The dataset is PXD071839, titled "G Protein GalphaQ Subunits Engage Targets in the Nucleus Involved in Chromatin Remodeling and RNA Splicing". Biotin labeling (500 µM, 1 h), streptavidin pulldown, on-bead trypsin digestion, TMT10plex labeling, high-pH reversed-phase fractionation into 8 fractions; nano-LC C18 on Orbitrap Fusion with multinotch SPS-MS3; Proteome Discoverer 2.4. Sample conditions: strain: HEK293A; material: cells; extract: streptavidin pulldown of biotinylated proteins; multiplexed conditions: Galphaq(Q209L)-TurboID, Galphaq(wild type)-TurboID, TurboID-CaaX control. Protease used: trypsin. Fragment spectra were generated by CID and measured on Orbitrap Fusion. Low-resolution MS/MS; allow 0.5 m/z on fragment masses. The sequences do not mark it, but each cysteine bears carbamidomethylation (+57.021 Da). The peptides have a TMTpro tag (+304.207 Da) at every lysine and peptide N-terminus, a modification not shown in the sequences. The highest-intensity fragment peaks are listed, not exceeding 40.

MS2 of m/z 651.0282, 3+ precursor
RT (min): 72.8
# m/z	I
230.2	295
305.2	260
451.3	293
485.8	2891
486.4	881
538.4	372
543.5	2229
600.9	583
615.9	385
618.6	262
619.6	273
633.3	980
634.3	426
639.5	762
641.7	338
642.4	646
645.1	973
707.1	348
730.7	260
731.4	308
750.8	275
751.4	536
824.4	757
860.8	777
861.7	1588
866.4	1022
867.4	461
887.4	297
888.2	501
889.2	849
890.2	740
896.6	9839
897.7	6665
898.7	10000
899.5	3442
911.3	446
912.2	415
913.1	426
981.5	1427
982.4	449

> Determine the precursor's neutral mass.
In daltons, 1950.063, from (m/z − 1.00728) × 3.

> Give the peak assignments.
y1 +K = 451.3, y2 +S = 538.4, y3^2+ +K = 485.8, y4^2+ +D = 543.5, y5^2+ +D = 600.9, b4 = 751.4, b5 +D = 866.4, b6 +D = 981.5, precursor-H2O^3+ = 645.1, b5 iso1 = 867.4, b6 iso1 = 982.4

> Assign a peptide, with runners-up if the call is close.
{"GEMEDDKSK": 0.99}

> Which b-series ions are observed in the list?
b4, b5 and b6.

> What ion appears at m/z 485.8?
m/z 485.8 represents y3^2+, namely the last 3 residues (KSK), charge 2+.

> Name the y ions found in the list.
y1, y2, y3, y4 and y5.